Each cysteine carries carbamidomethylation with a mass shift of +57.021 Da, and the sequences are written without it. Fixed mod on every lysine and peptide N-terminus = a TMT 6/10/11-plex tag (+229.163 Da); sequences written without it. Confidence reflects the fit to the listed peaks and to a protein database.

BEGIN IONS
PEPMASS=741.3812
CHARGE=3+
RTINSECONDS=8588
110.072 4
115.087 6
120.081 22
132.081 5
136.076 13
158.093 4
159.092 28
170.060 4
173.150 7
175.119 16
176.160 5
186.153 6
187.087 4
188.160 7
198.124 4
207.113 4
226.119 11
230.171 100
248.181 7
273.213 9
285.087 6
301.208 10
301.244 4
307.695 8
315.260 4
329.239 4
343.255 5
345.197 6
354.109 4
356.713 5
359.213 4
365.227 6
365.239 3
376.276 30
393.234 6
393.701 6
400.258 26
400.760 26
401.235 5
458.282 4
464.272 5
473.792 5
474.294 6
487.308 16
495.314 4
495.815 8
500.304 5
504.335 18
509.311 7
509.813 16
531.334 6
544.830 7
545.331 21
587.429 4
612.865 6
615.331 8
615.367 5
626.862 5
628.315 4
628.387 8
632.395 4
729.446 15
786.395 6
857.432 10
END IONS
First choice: NGVDNGAWDSFTPQQK
How sure: 99%
Precursor mass error: +2.2 ppm | Share of listed intensity explained: 44% | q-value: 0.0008 | Measured neutral mass: 2221.122 Da
Peak identities: immonium F (120.081); immonium W (159.092); tag ion (230.171); y4-NH3^2 (356.713); y4^2 (365.227); y1 (376.276); b2 (401.235); y2-NH3 (487.308); b3 (500.304); y2 (504.335); b4 (615.331); y3-NH3 (615.367); y3 (632.395); y4 (729.446); b6 (786.395); b7 (857.432)

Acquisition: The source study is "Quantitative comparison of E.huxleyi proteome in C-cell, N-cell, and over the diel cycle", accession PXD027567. organism=Emiliania huxleyi. enzyme=trypsin. The peptide ions were fragmented by HCD; the mass spectrometer was Q Exactive HF.